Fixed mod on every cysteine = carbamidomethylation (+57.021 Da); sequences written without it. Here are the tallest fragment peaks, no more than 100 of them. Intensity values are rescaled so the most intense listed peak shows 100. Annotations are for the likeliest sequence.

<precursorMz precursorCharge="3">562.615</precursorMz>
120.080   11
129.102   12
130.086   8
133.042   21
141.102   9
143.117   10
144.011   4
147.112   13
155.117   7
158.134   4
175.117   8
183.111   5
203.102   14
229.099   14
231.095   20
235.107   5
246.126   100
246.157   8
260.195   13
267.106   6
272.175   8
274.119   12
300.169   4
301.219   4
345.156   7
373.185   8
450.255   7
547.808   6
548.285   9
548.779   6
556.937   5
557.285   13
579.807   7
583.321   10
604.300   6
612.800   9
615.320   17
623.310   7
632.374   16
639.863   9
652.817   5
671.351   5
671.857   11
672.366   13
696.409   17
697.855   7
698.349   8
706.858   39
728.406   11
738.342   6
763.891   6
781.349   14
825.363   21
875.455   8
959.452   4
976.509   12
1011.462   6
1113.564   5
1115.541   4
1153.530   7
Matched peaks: 147.112 y1 +K | 260.195 y2 +I | 632.374 y5 +PFQ | 875.455 y7 +NE | 976.509 y8 +T | 1113.564 y9 +H | 557.285 y9++ | 706.858 y12++ +AVE | 274.119 b2 +CL | 345.156 b3 +A | 129.102 y1-H2O | 130.086 y1-NH3 | 548.285 y9-H2O++ | 548.779 y9-NH3++ | 612.800 y10-H2O++ | 697.855 y12-H2O++ | 698.349 y12-NH3++ | 133.042 a1 | 246.126 a2 | 556.937 prec-NH3+++ | 267.106 EH internal | 373.185 PFQ internal | 120.080 immonium F
Matches: {"CLAVEHTNEPFQIK": "99%"}
Modified residues: only the fixed ones; Elemental formula: C74H116N20O23S; Theoretical neutral mass: 1684.8243 Da; Matched intensity: 52%; Bonds covered: 8 of 13; Species: Caenorhabditis elegans; Order taken from the database: C1-L2, V4-E5, N8-E9, P10-Q12

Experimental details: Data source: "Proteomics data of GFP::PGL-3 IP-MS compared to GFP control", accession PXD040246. Sample from Caenorhabditis elegans. Conditions of this sample: material: embryos; treatment: heat stress (26 °C); extract: GFP-Trap immunoprecipitation. The proteins had been digested by trypsin. Which instrument and fragmentation? Orbitrap Exploris 480 and HCD.